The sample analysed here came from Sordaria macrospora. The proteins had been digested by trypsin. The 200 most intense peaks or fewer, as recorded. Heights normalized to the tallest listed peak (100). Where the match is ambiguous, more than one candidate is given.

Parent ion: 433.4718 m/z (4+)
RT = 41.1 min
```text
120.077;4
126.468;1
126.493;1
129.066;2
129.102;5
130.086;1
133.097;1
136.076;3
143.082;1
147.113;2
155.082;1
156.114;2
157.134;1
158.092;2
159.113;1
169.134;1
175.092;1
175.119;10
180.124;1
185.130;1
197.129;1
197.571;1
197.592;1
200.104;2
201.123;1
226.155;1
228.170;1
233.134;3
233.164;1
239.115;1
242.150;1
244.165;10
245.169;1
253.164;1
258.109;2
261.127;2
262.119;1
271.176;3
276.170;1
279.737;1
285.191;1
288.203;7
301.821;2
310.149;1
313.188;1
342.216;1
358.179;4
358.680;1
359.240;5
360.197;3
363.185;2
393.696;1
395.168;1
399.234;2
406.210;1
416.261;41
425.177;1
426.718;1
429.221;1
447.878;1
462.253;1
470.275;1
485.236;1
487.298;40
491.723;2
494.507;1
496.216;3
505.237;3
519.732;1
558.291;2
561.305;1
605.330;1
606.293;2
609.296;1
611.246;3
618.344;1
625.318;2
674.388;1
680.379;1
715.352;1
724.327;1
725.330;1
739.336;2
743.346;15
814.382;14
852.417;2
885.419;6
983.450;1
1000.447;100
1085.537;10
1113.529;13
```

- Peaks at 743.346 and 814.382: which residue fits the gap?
  The gap is 71.036, which matches alanine (A), residue mass 71.037.

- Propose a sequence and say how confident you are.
  GGFKDTHAADLMAGALR
Match confidence: confident, 99%

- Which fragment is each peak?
  internal AG 129.066
internal AA 143.082
internal AL-28 157.134
y1-17 158.092
y1 175.119
y3^2+ 180.124
internal AL 185.130
internal AGA 200.104
internal TH 239.115
internal GAL 242.150
internal AAD 258.109
b3 262.119
y2-17 271.176
y2 288.203
internal THA 310.149
internal AGAL 313.188
y3-17 342.216
y3 359.240
internal HAAD 395.168
y4-17 399.234
y4 416.261
internal DTHA 425.177
y5-17 470.275
y5 487.298
b10-18^2+ 491.723
b5 505.237
b6 606.293
y6 618.344
a7 715.352
b7 743.346
b8 814.382
b9 885.419
b10 1000.447
a11 1085.537
b11 1113.529
Apparently also in the isolation window: KFLDGIYVSEK, 3+, precursor 433.57. Ions: y1 147.113, b2 276.170, y3 363.185, y4 462.253, b5 561.305, y5 625.318, b6 674.388